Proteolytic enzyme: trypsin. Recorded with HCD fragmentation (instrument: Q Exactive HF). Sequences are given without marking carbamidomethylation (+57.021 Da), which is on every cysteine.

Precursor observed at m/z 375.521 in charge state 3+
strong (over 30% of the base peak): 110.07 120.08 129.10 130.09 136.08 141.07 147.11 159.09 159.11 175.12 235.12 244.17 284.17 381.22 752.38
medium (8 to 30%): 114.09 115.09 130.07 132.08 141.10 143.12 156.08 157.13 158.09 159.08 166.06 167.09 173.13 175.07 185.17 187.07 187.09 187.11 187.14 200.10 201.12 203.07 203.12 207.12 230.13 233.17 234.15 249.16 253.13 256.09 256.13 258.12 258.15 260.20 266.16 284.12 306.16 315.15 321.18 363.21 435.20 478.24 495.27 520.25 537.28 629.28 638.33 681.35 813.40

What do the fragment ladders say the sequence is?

The 3+ precursor at m/z 375.521 corresponds to a neutral mass of 1123.541 Da.

In the y series, reading runs from the C-terminus and begins at water plus a proton (19.018):
y1 147.11: +128.09 = K
y2 284.17: +137.06 = H
y3 381.22: +97.05 = P
y4 495.27: +114.05 = N
y5 681.35: +186.08 = W
y6 752.38: +71.03 = A
Mass difference, last y ion to MH+: 372.17 = a gap consistent with W + W

These steps get as far as [372.17]AWNPHK, leaving the gaps open.

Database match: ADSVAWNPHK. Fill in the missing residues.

ADSV weighs 372.164, for the gap of 372.17.
Whole peptide: calculated 1123.541 Da, measured 1123.541.

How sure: almost certain
Fragment assignments:
ion	m/z
y1+	147.11
y2+	284.17
y3+	381.22
y4+	495.27
y5+	681.35
y6+	752.38
b2+	187.07
y1-H2O+	129.10
y1-NH3+	130.09
y2-H2O+	266.16
y3-H2O+	363.21
y4-NH3+	478.24
b3-H2O+	256.09
a2+	159.08
internal-SVA	258.15
H immonium	110.07
W immonium	159.09